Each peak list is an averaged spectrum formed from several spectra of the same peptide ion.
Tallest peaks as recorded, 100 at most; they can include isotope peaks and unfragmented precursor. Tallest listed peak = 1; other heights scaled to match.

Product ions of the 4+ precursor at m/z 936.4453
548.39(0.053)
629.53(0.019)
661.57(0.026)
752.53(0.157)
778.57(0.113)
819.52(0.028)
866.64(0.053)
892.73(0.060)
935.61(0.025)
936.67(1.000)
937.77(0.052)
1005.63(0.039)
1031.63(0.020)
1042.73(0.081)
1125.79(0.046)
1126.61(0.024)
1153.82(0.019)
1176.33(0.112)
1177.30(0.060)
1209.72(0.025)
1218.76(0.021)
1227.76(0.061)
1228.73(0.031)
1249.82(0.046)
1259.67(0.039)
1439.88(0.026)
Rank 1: YLYNHQNEDGGWGLHIEGPSTM[+15.9949]FGSALTYVTLR (80%); alternatively YLYNHQNEDGGW[+15.9949]GLHIEGPSTMFGSALTYVTLR (10%)
Localization is not certain.
Fragment ions, taking the likeliest candidate:
y6	752.53
b6	819.52
b28^3+	1031.63
b18^2+	1042.73
b20-H2O^2+	1125.79
b21-H2O^2+	1176.33
y11-H2O	1209.72
y11	1227.76
y11 M+1	1228.73
b22-H2O^2+	1249.82
b26^2+	1439.88

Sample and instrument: Organism(s): Zea mays. Frag. method: HCD. Fragment masses are of low resolution, good to about 0.5 m/z.